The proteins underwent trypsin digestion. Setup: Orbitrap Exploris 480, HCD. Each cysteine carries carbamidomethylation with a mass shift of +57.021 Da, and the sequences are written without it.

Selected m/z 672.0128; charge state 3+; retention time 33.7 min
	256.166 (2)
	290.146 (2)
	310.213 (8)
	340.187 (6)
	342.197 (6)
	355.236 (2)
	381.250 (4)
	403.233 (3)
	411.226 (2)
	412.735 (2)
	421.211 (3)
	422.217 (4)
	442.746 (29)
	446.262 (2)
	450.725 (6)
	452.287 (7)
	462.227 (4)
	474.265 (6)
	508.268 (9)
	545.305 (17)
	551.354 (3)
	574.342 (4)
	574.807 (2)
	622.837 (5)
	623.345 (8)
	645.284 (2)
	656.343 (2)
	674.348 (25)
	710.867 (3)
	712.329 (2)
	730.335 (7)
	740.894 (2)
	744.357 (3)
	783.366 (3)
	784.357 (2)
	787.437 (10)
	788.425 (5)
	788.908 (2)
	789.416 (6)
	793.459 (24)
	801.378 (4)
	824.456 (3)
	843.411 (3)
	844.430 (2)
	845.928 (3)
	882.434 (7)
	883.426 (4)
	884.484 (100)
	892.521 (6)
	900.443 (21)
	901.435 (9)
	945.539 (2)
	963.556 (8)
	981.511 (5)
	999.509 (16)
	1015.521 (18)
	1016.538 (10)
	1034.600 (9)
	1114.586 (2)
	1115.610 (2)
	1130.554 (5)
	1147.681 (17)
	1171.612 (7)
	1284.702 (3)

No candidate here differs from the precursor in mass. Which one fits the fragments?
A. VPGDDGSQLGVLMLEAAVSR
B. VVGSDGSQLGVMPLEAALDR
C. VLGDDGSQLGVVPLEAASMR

Answer: B

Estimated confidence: very strong
Marked peaks: [(256.166, "b3"), (290.146, "y2"), (340.187, "PLE internal"), (403.233, "y3"), (411.226, "PLEA internal"), (442.746, "y8^2"), (474.265, "y4"), (508.268, "y9^2"), (545.305, "y5"), (656.343, "y6-18"), (674.348, "y6"), (712.329, "b8-18"), (730.335, "b8"), (787.437, "y7"), (843.411, "b9"), (882.434, "b10-18"), (883.426, "b10-17"), (884.484, "y8"), (900.443, "b10"), (981.511, "b11-18"), (999.509, "b11"), (1015.521, "y9"), (1114.586, "y10"), (1130.554, "b12"), (1171.612, "y11"), (1284.702, "y12")]